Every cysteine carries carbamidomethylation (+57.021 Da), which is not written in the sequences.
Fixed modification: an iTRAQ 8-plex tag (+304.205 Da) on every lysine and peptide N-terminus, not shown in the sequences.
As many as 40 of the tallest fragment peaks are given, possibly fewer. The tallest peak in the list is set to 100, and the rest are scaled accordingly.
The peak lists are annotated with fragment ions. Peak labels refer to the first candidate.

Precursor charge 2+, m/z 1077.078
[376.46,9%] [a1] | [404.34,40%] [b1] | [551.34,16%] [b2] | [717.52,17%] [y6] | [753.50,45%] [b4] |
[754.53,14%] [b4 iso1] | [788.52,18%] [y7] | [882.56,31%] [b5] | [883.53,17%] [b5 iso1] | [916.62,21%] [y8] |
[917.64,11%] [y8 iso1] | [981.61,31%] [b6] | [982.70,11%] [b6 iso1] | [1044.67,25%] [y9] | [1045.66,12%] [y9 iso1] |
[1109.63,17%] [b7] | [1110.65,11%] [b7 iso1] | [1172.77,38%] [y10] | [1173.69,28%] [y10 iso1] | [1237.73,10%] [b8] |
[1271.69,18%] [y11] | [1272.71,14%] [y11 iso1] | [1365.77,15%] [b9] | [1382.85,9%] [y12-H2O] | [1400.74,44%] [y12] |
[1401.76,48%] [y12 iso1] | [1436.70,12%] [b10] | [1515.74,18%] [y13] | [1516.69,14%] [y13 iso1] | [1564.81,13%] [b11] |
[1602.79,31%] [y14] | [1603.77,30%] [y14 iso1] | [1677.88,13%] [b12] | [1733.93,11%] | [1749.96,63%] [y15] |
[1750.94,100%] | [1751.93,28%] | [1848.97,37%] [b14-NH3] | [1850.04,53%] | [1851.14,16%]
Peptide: VFSDEVQQQAQLSTIR - 99%
Modified residues: only the fixed ones; Chemical formula: C86[13C]7H153N26[15N]O31; Calculated mass: 2152.1431 Da; Intensity explained: 79%; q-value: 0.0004; Residues the ladder does not order: S13-R16

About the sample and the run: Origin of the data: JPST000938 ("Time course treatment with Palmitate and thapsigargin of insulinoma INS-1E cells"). The sample originates from Rattus rattus. The sample: material: INS-1E insulinoma cells; strain: INS-1E. The enzyme used for digestion was trypsin. Instrument = LTQ Orbitrap Velos; fragmentation = CID. Expect fragment mass errors of up to 0.5 m/z.